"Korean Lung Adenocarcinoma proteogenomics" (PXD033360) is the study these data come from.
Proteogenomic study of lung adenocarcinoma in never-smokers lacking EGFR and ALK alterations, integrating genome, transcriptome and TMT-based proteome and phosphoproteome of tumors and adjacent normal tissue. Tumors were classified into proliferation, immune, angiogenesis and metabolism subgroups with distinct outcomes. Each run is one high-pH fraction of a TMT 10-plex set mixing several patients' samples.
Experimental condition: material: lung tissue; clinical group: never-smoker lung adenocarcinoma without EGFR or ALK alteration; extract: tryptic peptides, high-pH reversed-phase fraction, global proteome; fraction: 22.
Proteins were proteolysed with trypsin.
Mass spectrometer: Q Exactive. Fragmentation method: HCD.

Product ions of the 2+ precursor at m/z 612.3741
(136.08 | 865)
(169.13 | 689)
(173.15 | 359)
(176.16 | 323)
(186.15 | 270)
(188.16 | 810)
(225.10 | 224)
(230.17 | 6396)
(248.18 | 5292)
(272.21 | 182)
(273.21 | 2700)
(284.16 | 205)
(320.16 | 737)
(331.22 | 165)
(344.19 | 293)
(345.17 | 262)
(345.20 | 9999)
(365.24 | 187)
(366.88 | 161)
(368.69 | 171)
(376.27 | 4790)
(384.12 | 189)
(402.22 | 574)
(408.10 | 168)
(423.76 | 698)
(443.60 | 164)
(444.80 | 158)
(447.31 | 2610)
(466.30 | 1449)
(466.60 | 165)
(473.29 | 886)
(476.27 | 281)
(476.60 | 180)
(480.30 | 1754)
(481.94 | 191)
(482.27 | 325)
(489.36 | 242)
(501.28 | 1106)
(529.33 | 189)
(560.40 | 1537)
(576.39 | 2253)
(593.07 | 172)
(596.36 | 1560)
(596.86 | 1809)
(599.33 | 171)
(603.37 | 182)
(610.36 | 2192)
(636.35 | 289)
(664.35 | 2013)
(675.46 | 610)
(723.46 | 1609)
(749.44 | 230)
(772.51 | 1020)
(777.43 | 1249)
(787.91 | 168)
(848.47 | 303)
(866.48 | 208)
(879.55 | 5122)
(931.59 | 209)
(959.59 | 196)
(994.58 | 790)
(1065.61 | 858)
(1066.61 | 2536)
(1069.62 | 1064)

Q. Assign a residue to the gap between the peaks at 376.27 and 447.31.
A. The interval measures 71.04 and matches alanine (A), residue mass 71.04.

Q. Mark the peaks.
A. {"Y immonium": 136.08, "tag ion": 230.17, "internal-GVY": 320.16, "b1": 345.20, "y1": 376.27, "b2": 402.22, "y2": 447.31, "a3": 473.29, "b3": 501.28, "y3": 560.40, "precursor-18(2+)": 603.37, "a4": 636.35, "b4": 664.35, "y4": 723.46, "a5": 749.44, "b5": 777.43, "b6": 848.47, "y6": 879.55}

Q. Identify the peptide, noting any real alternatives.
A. (+229.16)-N(+0.98)GVYLAK(+229.16) [0.99]

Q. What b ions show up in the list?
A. b1, b2, b3, b4, b5 and b6.